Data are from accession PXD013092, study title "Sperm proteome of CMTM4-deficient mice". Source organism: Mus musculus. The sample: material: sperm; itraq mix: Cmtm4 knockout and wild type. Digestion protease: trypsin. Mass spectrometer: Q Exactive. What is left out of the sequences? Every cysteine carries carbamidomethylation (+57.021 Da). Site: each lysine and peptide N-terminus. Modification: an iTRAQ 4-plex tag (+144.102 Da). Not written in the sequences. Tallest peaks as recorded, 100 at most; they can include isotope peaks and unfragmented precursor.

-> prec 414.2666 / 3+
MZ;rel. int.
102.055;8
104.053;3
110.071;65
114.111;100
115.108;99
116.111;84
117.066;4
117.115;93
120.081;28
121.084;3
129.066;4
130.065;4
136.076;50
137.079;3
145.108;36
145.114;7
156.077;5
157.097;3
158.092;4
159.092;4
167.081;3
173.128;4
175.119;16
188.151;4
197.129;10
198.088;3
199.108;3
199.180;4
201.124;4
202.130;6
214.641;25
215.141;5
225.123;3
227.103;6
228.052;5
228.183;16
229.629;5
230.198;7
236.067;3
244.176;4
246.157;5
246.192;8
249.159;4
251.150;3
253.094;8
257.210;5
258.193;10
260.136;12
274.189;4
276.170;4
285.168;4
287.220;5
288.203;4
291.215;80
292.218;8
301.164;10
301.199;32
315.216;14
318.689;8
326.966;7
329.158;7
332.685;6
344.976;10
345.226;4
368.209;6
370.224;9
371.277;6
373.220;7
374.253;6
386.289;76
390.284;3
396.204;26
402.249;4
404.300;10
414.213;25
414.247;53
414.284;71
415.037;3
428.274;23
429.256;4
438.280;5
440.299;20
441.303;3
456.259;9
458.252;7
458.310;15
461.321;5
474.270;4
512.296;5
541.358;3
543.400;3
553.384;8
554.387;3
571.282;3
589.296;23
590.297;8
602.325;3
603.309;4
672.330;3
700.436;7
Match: LLSLELHK 0.99
Molecular formula: C52[13C]6H101N13[15N]2O14
Theoretical neutral mass: 1239.7794 Da
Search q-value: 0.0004
Source protein: Dynein regulatory complex protein 10 (Iqcd, Q9D3V1)
Location: 128-135
Organism: Mus musculus
Peak identities:
| m/z | ion |
|---|---|
| 102.06 | imm E |
| 110.07 | imm H |
| 114.11 | reporter ion |
| 115.11 | reporter ion |
| 116.11 | reporter ion |
| 117.12 | reporter ion |
| 145.11 | cleaved tag |
| 214.64 | y2^2 |
| 215.14 | y2^2 M+1 |
| 230.20 | a1 |
| 258.19 | b1 |
| 274.19 | y1-NH3 |
| 291.22 | y1 |
| 292.22 | y1 M+1 |
| 371.28 | b2 |
| 428.27 | y2 |
| 440.30 | b3-H2O |
| 441.30 | b3-H2O M+1 |
| 458.31 | b3 |
| 541.36 | y3 |
| 553.38 | b4-H2O |
| 554.39 | b4-H2O M+1 |
| 700.44 | b5 |